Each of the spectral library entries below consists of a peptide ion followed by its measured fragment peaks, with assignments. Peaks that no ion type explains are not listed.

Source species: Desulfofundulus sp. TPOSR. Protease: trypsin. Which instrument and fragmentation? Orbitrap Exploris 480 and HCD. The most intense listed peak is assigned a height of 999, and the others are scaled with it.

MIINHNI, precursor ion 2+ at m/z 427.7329
m=217.138;h=999[a2+] m=104.053;h=342[Imm-M] m=610.333;h=297[y5+] m=383.205;h=239[y3+] m=593.306;h=193[y5-NH3+]
m=497.249;h=166[y4+] m=480.223;h=162[y4-NH3+] m=252.111;h=146[internal NH] m=365.194;h=143[y3-H2O+] m=245.133;h=138[b2+]
m=723.419;h=120[y6+] m=479.236;h=104[y4-H2O+] m=110.072;h=100[Imm-H] m=246.146;h=35[y2+] m=706.393;h=34[y6-NH3+]
m=366.155;h=22[internal NHN] m=478.280;h=21[internal IINH] m=132.102;h=20[y1+] m=229.118;h=15[y2-NH3+] m=228.137;h=13[y2-H2O+]
m=224.115;h=11[internal NH-CO] m=609.319;h=11[b5+] m=581.324;h=10[a5+]
Confidence in the match: very high

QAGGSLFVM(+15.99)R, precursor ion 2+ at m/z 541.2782
m=818.455;h=999[y8-CH4SO+] m=532.279;h=906[precursor-H2O++] m=568.295;h=875[y4+] m=504.295;h=636[y4-CH4SO+] m=882.453;h=630[y8+]
m=175.120;h=513[y1+] m=532.773;h=447[precursor-NH3++] m=172.109;h=407[a2+] m=421.227;h=332[y3+] m=681.381;h=309[y5+]
m=617.383;h=294[y5-CH4SO+] m=182.093;h=274[b2-H2O+] m=384.152;h=274[b5-NH3+] m=120.082;h=272[Imm-F] m=101.072;h=268[a1+]
m=200.104;h=237[b2+] m=183.078;h=228[b2-NH3+] m=768.412;h=190[y6+] m=297.121;h=187[b4-NH3+] m=889.500;h=187[y9-CH4SO+]
m=322.157;h=171[y2+] m=825.432;h=147[y7+] m=704.413;h=132[y6-CH4SO+] m=953.493;h=121[y9+] m=258.157;h=107[y2-CH4SO+]
m=357.228;h=102[y3-CH4SO+] m=129.115;h=94[Imm-R] m=643.323;h=89[b7-H2O+] m=112.087;h=77[Imm-R-NH3]
Confidence in the match: very high

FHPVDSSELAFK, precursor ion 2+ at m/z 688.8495
m=1092.563;h=999[y10+] m=285.136;h=906[b2+] m=257.141;h=238[a2+] m=896.441;h=86[y8+] m=546.784;h=85[y10++]
m=110.072;h=71[Imm-H] m=615.319;h=68[y11++] m=781.405;h=68[y7+] m=995.505;h=53[y9+] m=129.103;h=48[y1-H2O+]
m=478.307;h=41[y4+] m=294.182;h=40[y2+] m=606.309;h=40[y11-H2O++] m=120.081;h=40[Imm-F] m=169.134;h=36[internal PV-CO]
m=1083.507;h=34[b10+] m=147.113;h=33[y1+] m=312.156;h=29[internal PVD] m=365.221;h=24[y3+] m=1074.545;h=22[y10-H2O+]
m=899.400;h=20[b8+] m=399.190;h=18[internal PVDS] m=197.129;h=15[internal PV] m=1012.491;h=15[b9+] m=130.087;h=14[y1-NH3+]
m=607.345;h=13[y5+] m=235.121;h=12[internal HP] m=694.375;h=12[y6+] m=382.191;h=12[b3+] m=419.143;h=11[internal DSSE]
Confidence in the match: very high

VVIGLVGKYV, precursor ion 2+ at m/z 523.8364
m=171.150;h=999[a2+] m=199.145;h=845[b2+] m=143.118;h=417[internal IG-CO] m=735.445;h=374[y7+] m=186.125;h=336[internal GK]
m=848.530;h=303[y8+] m=466.273;h=271[y4+] m=136.077;h=256[Imm-Y] m=448.257;h=190[y4-H2O+] m=565.335;h=175[y5+]
m=284.200;h=170[internal IGL] m=285.194;h=164[internal VGK] m=185.166;h=153[internal VI-CO] m=409.245;h=150[y3+] m=369.252;h=149[b4+]
m=383.269;h=146[internal VIGL] m=171.113;h=144[internal IG] m=281.154;h=135[y2+] m=270.182;h=118[internal VIG] m=213.159;h=107[internal VI]
m=947.609;h=107[y9+] m=349.189;h=94[internal GKY]
Confidence in the match: very high

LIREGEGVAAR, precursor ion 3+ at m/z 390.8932
m=529.294;h=999[y10++] m=175.120;h=944[y1+] m=317.195;h=803[y3+] m=472.751;h=689[y9++] m=755.408;h=631[b7+]
m=473.286;h=426[y5+] m=520.284;h=235[y10-H2O++] m=199.180;h=221[a2+] m=246.158;h=207[y2+] m=569.342;h=177[b5+]
m=463.748;h=163[y9-H2O++] m=416.264;h=136[y4+] m=158.093;h=131[y1-NH3+] m=698.388;h=130[b6+] m=585.300;h=119[y6-NH3+]
m=102.056;h=113[Imm-E] m=727.415;h=97[a7+] m=642.323;h=88[y7-NH3+] m=464.240;h=84[y9-NH3++] m=159.102;h=70[y3++]
m=112.088;h=70[Imm-R-NH3] m=737.395;h=66[b7-H2O+] m=229.130;h=56[y2-NH3+] m=227.177;h=55[b2+]
Confidence in the match: very high